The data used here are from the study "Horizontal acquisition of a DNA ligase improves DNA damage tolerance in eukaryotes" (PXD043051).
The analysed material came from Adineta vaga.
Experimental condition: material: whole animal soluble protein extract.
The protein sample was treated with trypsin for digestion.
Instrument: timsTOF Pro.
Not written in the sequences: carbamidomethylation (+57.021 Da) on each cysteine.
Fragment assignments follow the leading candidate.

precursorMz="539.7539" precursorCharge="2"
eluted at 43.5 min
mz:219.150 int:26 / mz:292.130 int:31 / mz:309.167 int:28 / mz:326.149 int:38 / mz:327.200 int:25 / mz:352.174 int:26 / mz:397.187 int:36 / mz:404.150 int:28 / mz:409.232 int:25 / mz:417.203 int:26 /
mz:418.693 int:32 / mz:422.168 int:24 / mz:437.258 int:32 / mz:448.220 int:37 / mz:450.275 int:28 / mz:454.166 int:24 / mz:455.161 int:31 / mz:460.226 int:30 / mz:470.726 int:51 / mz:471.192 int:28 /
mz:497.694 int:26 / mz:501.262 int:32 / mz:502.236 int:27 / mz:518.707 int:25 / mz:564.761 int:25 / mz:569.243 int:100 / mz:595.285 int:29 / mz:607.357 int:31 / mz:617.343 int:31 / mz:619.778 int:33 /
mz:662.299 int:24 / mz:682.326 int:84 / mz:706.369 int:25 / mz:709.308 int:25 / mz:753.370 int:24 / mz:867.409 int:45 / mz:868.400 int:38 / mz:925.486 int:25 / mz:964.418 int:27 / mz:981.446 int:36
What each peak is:
y(3)	422.168
y(4)	569.243
y(5)	682.326
y(6)	753.370
y(7)	867.409
y(8)	981.446
b(3)	326.149
b(4)	397.187
y(8)-NH3	964.418
Best hit: PNNAIFDCK
Estimated confidence: 99%
Error: +1.8 ppm | Matched intensity: 31% | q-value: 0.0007 | Specificity: one end was not made by the enzyme